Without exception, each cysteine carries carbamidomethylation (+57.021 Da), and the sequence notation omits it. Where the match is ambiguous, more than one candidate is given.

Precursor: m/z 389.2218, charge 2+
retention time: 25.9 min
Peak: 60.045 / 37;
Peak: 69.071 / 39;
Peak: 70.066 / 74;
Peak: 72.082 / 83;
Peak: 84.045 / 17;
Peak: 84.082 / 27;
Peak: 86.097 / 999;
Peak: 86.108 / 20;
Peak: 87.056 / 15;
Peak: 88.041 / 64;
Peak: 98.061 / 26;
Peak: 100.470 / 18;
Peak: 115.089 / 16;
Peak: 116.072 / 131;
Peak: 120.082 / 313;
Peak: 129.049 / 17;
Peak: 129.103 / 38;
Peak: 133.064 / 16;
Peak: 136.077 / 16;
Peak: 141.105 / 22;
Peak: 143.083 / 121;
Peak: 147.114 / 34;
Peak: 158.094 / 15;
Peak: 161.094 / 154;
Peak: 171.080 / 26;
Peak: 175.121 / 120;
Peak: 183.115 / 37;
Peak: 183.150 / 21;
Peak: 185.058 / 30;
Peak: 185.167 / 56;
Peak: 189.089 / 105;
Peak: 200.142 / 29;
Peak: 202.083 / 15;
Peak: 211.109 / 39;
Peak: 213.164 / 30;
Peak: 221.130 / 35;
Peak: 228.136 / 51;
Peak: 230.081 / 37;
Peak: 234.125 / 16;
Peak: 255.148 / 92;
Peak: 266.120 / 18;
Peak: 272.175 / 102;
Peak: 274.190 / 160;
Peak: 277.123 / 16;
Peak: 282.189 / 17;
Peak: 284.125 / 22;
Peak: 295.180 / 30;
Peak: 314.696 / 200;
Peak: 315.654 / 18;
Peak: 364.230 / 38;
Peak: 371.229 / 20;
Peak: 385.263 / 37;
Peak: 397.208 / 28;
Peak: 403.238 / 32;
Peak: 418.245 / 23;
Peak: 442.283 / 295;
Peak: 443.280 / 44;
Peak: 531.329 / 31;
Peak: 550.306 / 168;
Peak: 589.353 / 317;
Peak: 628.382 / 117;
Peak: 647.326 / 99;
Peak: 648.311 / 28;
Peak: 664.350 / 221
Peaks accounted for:
  60.045 a1
  70.066 immonium P
  86.097 immonium L/I
  120.082 immonium F
  158.094 y1-NH3
  161.094 a2
  171.080 b2-H2O
  175.121 y1
  189.089 b2
  255.148 y2-NH3
  272.175 y2
  295.180 y5^2
  385.263 y3
  442.283 y4
  589.353 y5
Peptide: STFGIPR
Assignment confidence: very high, 98%
Calculated mass: 776.4181 Da | Precursor mass error: +14.1 ppm | Intensity explained: 53% | Backbone bonds with an ion: 5 of 6 | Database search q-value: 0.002 | Source protein: General transcription factor II-I (GTF2I, P78347) | Position in protein: 784-790 | Protein's organism: Homo sapiens | Order not fixed by the main ion series: S1-T2

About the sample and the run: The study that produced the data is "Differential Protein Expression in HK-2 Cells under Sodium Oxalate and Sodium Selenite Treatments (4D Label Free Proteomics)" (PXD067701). The material is from Homo sapiens. Cleavage enzyme: trypsin. Tandem mass spectra were obtained on Q Exactive by means of HCD fragmentation.